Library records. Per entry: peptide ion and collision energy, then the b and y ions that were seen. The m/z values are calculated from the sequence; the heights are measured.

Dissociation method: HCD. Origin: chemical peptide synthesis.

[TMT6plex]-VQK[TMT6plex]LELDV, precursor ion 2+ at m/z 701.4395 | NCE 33
m/z = 233.113 rel = 0.01 annotation = y2, m/z = 329.239 rel = 0.12 annotation = b1, m/z = 457.297 rel = 0.04 annotation = b2
m/z = 464.323 rel = 0.09 annotation = b4++, m/z = 528.845 rel = 0.48 annotation = b5++, m/z = 585.387 rel = 0.27 annotation = b6++
m/z = 642.900 rel = 1.00 annotation = b7++, m/z = 945.582 rel = 0.02 annotation = y6, m/z = 1073.640 rel = 0.05 annotation = y7

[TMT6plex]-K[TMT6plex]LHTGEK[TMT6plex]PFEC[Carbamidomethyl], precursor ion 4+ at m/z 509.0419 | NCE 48
m/z = 179.048 rel = 1.00 annotation = y1, m/z = 279.862 rel = 0.16 annotation = b3+++, m/z = 294.218 rel = 0.49 annotation = b1++
m/z = 308.091 rel = 0.05 annotation = y2, m/z = 313.544 rel = 0.11 annotation = b4+++, m/z = 332.552 rel = 0.15 annotation = b5+++
m/z = 350.760 rel = 0.78 annotation = b2++, m/z = 375.566 rel = 0.09 annotation = b6+++, m/z = 419.289 rel = 0.68 annotation = b3++
m/z = 455.159 rel = 0.01 annotation = y3, m/z = 469.813 rel = 0.13 annotation = b4++, m/z = 494.652 rel = 0.19 annotation = b7+++
m/z = 498.324 rel = 0.26 annotation = b5++, m/z = 527.003 rel = 0.02 annotation = b8+++, m/z = 552.212 rel = 0.03 annotation = y4
m/z = 562.845 rel = 0.36 annotation = b6++, m/z = 587.428 rel = 0.27 annotation = b1, m/z = 700.512 rel = 0.09 annotation = b2
m/z = 837.571 rel = 0.04 annotation = b3, m/z = 1124.683 rel = 0.03 annotation = b6

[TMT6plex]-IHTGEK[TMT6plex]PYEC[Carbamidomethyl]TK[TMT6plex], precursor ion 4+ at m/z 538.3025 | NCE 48
m/z = 240.660 rel = 0.34 annotation = b2++, m/z = 291.184 rel = 0.19 annotation = b3++, m/z = 319.695 rel = 0.21 annotation = b4++
m/z = 343.254 rel = 1.00 annotation = b1, m/z = 375.566 rel = 0.11 annotation = b6+++, m/z = 376.276 rel = 0.56 annotation = y1
m/z = 384.216 rel = 0.16 annotation = b5++, m/z = 407.917 rel = 0.02 annotation = b7+++, m/z = 477.323 rel = 0.49 annotation = y2
m/z = 480.313 rel = 0.48 annotation = b2, m/z = 562.845 rel = 0.17 annotation = b6++, m/z = 581.361 rel = 0.05 annotation = b3
m/z = 637.354 rel = 0.33 annotation = y3, m/z = 638.382 rel = 0.14 annotation = b4, m/z = 692.389 rel = 0.01 annotation = y7++
m/z = 766.397 rel = 0.14 annotation = y4, m/z = 767.425 rel = 0.13 annotation = b5, m/z = 929.460 rel = 0.06 annotation = y5
m/z = 1026.513 rel = 0.04 annotation = y6

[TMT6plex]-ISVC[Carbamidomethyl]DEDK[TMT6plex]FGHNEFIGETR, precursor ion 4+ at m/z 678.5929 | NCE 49
m/z = 175.119 rel = 0.55 annotation = y1, m/z = 276.167 rel = 0.78 annotation = y2, m/z = 343.254 rel = 0.63 annotation = b1
m/z = 405.209 rel = 0.04 annotation = y3, m/z = 430.286 rel = 1.00 annotation = b2, m/z = 462.231 rel = 0.31 annotation = y4
m/z = 529.355 rel = 0.39 annotation = b3, m/z = 575.315 rel = 0.23 annotation = y5, m/z = 689.385 rel = 0.21 annotation = b4
m/z = 703.374 rel = 0.14 annotation = b8++, m/z = 722.383 rel = 0.22 annotation = y6, m/z = 776.908 rel = 0.06 annotation = b9++
m/z = 804.412 rel = 0.37 annotation = b5, m/z = 805.418 rel = 0.23 annotation = b10++, m/z = 851.426 rel = 0.12 annotation = y7
m/z = 933.455 rel = 0.06 annotation = b6, m/z = 965.469 rel = 0.12 annotation = y8, m/z = 1048.482 rel = 0.28 annotation = b7
m/z = 1159.549 rel = 0.03 annotation = y10

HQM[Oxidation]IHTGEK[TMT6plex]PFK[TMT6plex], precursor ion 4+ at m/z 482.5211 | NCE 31
m/z = 266.125 rel = 0.12 annotation = b2, m/z = 310.702 rel = 0.17 annotation = y3++, m/z = 332.155 rel = 0.23 annotation = b5++
m/z = 376.276 rel = 0.38 annotation = y1, m/z = 382.679 rel = 0.11 annotation = b6++, m/z = 411.190 rel = 0.03 annotation = b7++
m/z = 413.160 rel = 0.07 annotation = b3, m/z = 436.562 rel = 0.09 annotation = b9+++, m/z = 467.947 rel = 0.12 annotation = y8+++
m/z = 475.711 rel = 0.04 annotation = b8++, m/z = 489.331 rel = 0.22 annotation = y4++, m/z = 523.344 rel = 0.10 annotation = y2
m/z = 526.244 rel = 0.16 annotation = b4, m/z = 553.852 rel = 0.16 annotation = y5++, m/z = 554.653 rel = 0.07 annotation = y10+++
m/z = 582.363 rel = 0.84 annotation = y6++, m/z = 597.339 rel = 0.10 annotation = y11+++, m/z = 620.397 rel = 0.46 annotation = y3
m/z = 632.887 rel = 1.00 annotation = y7++, m/z = 654.340 rel = 0.07 annotation = b9++, m/z = 701.416 rel = 0.12 annotation = y8++

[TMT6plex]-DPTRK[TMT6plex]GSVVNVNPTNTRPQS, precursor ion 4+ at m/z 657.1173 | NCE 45
m/z = 106.050 rel = 0.06 annotation = y1, m/z = 234.108 rel = 0.03 annotation = y2, m/z = 244.135 rel = 0.03 annotation = y4++
m/z = 331.161 rel = 0.25 annotation = y3, m/z = 345.197 rel = 1.00 annotation = b1, m/z = 433.931 rel = 0.07 annotation = b8+++
m/z = 450.730 rel = 0.03 annotation = y8++, m/z = 466.954 rel = 0.09 annotation = b9+++, m/z = 487.262 rel = 0.05 annotation = y4
m/z = 504.968 rel = 0.46 annotation = b10+++, m/z = 537.991 rel = 0.05 annotation = b11+++, m/z = 543.298 rel = 0.04 annotation = b3
m/z = 576.005 rel = 0.10 annotation = b12+++, m/z = 588.310 rel = 0.12 annotation = y5, m/z = 600.859 rel = 0.12 annotation = b7++
m/z = 650.393 rel = 0.21 annotation = b8++, m/z = 699.399 rel = 0.04 annotation = b4, m/z = 699.927 rel = 0.13 annotation = b9++
m/z = 702.353 rel = 0.28 annotation = y6, m/z = 756.949 rel = 0.55 annotation = b10++, m/z = 803.401 rel = 0.26 annotation = y7
m/z = 863.504 rel = 0.06 annotation = b12++, m/z = 900.453 rel = 0.48 annotation = y8, m/z = 1014.496 rel = 0.05 annotation = y9